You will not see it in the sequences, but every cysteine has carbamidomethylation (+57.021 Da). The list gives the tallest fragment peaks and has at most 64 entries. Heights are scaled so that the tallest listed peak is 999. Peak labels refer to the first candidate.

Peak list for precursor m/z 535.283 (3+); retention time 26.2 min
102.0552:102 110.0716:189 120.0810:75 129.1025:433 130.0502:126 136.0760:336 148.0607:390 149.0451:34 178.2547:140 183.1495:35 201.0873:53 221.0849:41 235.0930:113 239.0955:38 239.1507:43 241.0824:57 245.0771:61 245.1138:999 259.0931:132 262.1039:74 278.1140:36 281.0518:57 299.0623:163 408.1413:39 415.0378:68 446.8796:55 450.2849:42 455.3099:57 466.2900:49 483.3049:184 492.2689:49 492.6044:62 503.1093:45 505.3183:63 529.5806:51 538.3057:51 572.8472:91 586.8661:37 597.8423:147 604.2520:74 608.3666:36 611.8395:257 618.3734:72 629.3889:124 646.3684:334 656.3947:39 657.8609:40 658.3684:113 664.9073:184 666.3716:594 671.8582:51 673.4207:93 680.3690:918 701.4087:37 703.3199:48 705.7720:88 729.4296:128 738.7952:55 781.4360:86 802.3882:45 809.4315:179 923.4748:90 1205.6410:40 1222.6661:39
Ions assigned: {"102.0552": "immonium E", "110.0716": "immonium H", "120.0810": "b2-17^2", "130.0502": "y1-18", "136.0760": "immonium Y", "148.0607": "y1", "239.1507": "b2-17", "245.1138": "y2", "538.3057": "b9^2", "611.8395": "b10^2", "671.8582": "b11-17^2", "680.3690": "b11^2", "1205.6410": "b10-17", "1222.6661": "b10"}
Ranked matches:
  VRTGTYRQLFHPE (very likely)
Theoretical neutral mass: 1602.8267 Da
Intensity explained: 42%
Bonds covered: 4 of 12
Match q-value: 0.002
Precursor neutral mass: 1602.827 Da

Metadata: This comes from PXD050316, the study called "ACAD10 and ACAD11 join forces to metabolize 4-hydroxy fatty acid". The sample was sourced from Homo sapiens. Recorded for this sample: material: cell lysate affinity pull-down; extract: anti-HA pull-down. Proteolysis: Glu-C. The peptide ions were fragmented by HCD; the mass spectrometer was Orbitrap Fusion Lumos.